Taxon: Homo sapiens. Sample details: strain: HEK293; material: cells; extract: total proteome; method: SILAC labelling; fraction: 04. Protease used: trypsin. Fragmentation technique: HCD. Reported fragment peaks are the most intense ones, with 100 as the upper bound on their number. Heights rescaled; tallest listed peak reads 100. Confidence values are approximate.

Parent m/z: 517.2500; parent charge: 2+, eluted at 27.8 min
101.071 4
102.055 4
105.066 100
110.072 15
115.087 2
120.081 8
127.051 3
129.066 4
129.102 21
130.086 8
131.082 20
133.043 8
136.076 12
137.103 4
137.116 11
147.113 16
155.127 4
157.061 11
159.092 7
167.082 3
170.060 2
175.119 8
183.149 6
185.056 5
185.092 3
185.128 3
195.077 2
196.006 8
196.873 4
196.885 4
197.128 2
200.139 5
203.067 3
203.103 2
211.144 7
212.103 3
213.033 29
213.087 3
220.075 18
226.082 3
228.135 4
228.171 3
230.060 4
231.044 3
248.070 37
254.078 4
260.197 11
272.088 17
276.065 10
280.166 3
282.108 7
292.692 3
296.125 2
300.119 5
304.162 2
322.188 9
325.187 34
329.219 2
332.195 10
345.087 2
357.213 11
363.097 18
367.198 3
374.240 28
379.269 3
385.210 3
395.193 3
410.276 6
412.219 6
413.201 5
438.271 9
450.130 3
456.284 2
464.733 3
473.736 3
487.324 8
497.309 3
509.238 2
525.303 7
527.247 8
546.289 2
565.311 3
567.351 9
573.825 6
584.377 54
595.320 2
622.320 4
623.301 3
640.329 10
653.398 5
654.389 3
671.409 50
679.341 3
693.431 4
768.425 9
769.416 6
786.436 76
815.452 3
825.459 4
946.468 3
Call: SC[+57.0215]DSPLNLK
Certainty: 0.90
Other contenders: nothing close
Formula: C42H72N12O16S
Precursor error: -5.4 ppm
Intensity explained: 56%
Cleavages seen: 8 of 8
Species: Homo sapiens
Residues the ladder does not order: none
Matched peaks: y1-H2O (129.102) | y1-NH3 (130.086) | imm. C(cam) (133.043) | y1 (147.113) | SP-H2O internal (167.082) | PL-CO internal (183.149) | DS-H2O internal (185.056) | SP internal (185.092) | LN-CO internal (200.139) | DS internal (203.067) | PL internal (211.144) | a2 (220.075) | LN internal (228.135) | b2-H2O (230.060) | b2 (248.070) | y2 (260.197) | C[+57.0215]D internal (276.065) | DSP-H2O internal (282.108) | y5 2+ (292.692) | DSP internal (300.119) | PLN internal (325.187) | b3-H2O (345.087) | y3-NH3 (357.213) | b3 (363.097) | y3 (374.240) | y7-NH3 2+ (385.210) | SPLN internal (412.219) | DSPL internal (413.201) | PLNL internal (438.271) | b4 (450.130) | y8-H2O 2+ (464.733) | y8 2+ (473.736) | y4 (487.324) | y5-NH3 (567.351) | y5 (584.377) | y6-H2O (653.398) | y6 (671.409) | y7-H2O (768.425) | y7-NH3 (769.416) | y7 (786.436) | y8 (946.468)